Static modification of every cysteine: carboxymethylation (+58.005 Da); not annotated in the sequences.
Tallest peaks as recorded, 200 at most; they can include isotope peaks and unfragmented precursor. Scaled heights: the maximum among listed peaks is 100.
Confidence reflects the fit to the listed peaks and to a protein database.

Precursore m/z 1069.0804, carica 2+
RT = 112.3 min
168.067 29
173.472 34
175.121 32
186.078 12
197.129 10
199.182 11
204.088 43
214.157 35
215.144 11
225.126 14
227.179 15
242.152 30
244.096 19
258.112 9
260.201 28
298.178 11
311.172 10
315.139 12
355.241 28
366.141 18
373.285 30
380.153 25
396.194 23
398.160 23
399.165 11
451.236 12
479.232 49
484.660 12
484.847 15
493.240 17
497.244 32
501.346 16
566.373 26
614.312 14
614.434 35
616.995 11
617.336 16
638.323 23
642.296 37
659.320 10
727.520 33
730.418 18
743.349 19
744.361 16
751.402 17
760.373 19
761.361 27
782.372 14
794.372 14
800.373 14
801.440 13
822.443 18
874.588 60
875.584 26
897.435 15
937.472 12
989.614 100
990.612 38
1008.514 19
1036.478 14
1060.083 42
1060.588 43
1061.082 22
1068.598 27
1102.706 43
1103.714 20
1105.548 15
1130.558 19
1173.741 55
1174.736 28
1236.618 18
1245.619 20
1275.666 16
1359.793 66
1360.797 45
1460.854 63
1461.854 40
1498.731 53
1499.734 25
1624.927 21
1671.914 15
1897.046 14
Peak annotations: 260.201 -> y2 +IK, 373.285 -> y3 +I, 501.346 -> y4 +Q, 614.434 -> y5 +L, 727.520 -> y6 +I, 874.588 -> y7 +F, 989.614 -> y8 +D, 1102.706 -> y9 +L, 1173.741 -> y10 +A, 1359.793 -> y12 +GE, 1460.854 -> y13 +T, 242.152 -> b2 +QL, 225.126 -> b2-NH3, 396.194 -> b5-NH3, 497.244 -> b6-NH3, 659.320 -> b7-H2O, 760.373 -> b8-H2O, 761.361 -> b8-NH3, 1130.558 -> b12-H2O, 214.157 -> a2, 1060.083 -> precursor-H2O++, 199.182 -> IL-CO internal, 227.179 -> IL internal, 258.112 -> GEA internal, 355.241 -> ILQ internal, 875.584 -> y7 isotope, 990.612 -> y8 isotope, 1060.588 -> precursor-H2O++ isotope, 1061.082 -> precursor-H2O++ 2nd isotope, 1103.714 -> y9 isotope, 1174.736 -> y10 isotope, 1360.797 -> y12 isotope, 1461.854 -> y13 isotope
Call: QLGGGTYTGEALDFILQIIK
How sure: confident, 99%
Modifications: none; Molecular formula: C98H157N23O30; Mass error: -0.2 ppm; Explained intensity: 54%; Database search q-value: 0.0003; Observed mass: 2136.146 Da

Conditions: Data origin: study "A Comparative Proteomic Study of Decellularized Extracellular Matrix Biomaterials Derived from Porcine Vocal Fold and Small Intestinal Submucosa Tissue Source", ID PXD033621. Biological source: Sus scrofa. The sample: material: small intestinal submucosa; treatment: decellularized (commercial). Peptides were generated by digestion with trypsin. For these measurements the instrument was Orbitrap Fusion.